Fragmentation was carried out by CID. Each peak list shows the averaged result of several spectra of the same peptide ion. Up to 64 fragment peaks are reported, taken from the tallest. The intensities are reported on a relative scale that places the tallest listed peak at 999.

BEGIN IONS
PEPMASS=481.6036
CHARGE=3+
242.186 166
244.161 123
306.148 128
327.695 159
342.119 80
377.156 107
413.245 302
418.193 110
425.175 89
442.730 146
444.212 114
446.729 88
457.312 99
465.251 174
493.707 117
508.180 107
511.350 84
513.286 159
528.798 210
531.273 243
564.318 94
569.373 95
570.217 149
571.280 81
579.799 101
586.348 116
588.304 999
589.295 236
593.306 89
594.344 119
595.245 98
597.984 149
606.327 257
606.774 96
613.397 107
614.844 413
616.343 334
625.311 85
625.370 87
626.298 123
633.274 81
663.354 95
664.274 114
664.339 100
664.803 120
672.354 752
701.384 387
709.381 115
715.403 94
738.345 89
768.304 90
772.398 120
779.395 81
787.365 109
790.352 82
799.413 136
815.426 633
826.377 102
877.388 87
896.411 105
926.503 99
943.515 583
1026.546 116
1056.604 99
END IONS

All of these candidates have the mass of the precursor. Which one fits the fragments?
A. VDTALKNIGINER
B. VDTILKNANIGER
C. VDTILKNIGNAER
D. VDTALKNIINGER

Choose A, VDTALKNIGINER.

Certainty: 99%
Peak assignments: 242.186 internal-LK, 413.245 internal-KNIG, 418.193 y3+, 513.286 b10++, 528.798 y9++, 531.273 y4+, 564.318 y10++, 571.280 y5-NH3+, 588.304 y5+, 606.327 y11-NH3++, 614.844 y11++, 626.298 b12-NH3++, 663.354 y12-H2O++, 672.354 y12++, 701.384 y6+, 815.426 y7+, 926.503 y8-NH3+, 943.515 y8+, 1056.604 y9+